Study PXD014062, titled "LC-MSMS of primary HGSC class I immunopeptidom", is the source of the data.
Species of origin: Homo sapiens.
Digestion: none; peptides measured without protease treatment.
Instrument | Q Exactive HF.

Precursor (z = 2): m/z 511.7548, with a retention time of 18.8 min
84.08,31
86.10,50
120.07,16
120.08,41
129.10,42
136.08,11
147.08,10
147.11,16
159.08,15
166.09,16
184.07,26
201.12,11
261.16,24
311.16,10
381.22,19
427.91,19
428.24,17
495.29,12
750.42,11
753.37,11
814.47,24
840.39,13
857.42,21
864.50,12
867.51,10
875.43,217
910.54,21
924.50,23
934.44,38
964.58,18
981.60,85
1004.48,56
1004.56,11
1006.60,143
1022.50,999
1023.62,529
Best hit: APRDRSSSF
Conf.: 60%
Could also be: none in contention
Peaks accounted for: immonium F = 120.08 | y1 = 166.09 | b7-NH3 = 753.37 | b8-NH3 = 840.39 | b8 = 857.42 | y8-NH3 = 934.44 | p = 1022.50